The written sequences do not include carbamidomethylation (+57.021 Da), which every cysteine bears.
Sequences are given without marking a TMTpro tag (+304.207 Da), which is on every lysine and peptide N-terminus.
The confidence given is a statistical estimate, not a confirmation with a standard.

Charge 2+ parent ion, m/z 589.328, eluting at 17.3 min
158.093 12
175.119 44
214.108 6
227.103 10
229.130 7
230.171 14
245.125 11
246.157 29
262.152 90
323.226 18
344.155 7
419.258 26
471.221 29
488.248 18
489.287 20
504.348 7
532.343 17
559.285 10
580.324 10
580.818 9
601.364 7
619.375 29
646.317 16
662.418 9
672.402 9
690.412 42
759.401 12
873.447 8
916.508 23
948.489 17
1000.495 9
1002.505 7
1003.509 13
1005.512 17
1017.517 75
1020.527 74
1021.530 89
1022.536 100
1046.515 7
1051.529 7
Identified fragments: 175.119 y1, 262.152 y2, 488.248 y4, 559.285 y5, 646.317 y6, 759.401 y7, 419.258 b1, 532.343 b2, 619.375 b3, 690.412 b4, 916.508 b6, 158.093 y1-NH3, 245.125 y2-NH3, 471.221 y4-NH3, 601.364 b3-H2O, 672.402 b4-H2O, 504.348 a2, 662.418 a4, 580.324 precursor-H2O^2, 580.818 precursor-NH3^2, 227.103 PE internal
Likeliest peptide: NISAPESR (almost certain)
Formula: C43[13C]7H85N13[15N]2O17
Monoisotopic mass: 1176.6423 Da
Matched intensity: 46%
Precursor neutral mass: 1176.641 Da
Residues whose order the peaks leave open: P5-E6

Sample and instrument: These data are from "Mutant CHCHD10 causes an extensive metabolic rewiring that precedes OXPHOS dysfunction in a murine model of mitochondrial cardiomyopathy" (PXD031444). Sample: Mus musculus. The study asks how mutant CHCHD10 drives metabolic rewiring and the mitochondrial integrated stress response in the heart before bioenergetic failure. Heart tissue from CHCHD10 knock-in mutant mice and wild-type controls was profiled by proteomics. Experimental condition: material: heart. The sample was digested using trypsin. Acquisition details: instrument Orbitrap Fusion Lumos, fragmentation HCD.